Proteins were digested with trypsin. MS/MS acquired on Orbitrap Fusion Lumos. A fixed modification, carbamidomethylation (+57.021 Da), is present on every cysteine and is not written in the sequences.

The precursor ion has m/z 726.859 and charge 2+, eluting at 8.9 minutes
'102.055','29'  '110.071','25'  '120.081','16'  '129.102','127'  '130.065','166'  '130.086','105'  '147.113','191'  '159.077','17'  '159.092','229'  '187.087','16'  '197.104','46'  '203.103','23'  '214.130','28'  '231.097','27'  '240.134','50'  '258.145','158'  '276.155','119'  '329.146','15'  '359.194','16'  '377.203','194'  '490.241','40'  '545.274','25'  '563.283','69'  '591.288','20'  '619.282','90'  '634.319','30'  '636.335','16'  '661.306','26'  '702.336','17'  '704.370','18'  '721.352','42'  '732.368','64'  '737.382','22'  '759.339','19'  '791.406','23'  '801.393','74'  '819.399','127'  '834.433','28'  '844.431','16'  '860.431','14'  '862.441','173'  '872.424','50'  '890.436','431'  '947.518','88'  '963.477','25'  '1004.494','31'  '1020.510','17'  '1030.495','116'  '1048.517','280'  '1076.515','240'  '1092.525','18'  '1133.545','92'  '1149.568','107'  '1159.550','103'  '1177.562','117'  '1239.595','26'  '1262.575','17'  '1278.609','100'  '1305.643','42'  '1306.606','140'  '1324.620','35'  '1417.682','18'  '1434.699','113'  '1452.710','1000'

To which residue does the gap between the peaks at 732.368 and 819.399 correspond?
They sit 87.031 apart, and that matches serine (S) (residue mass 87.032).

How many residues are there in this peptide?
The peptide has 12 residues.

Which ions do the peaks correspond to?
102.055,imm E
120.081,imm F
129.102,y1-H2O
130.086,y1-NH3
147.113,y1
159.077,SA internal
159.092,imm W
197.104,b2-NH3
203.103,TE-CO internal
214.130,b2
231.097,TE internal
258.145,y2-H2O
276.155,y2
359.194,y3-H2O
377.203,y3
490.241,b4
545.274,y4-H2O
563.283,y4
591.288,a5
619.282,b5
634.319,y5
704.370,a6
721.352,y6
732.368,b6
791.406,a7
801.393,b7-H2O
819.399,b7
834.433,y7
862.441,a8
872.424,b8-H2O
890.436,b8
963.477,y8
1048.517,a9
1076.515,b9
1092.525,y9
1149.568,a10
1159.550,b10-H2O
1177.562,b10
1239.595,y10
1278.609,a11
1306.606,b11
1452.710,prec

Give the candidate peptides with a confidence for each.
GRFEELSAWTEK
Confidence: 0.99

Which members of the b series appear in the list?
b2, b4, b5, b6, b7, b8, b9, b10 and b11.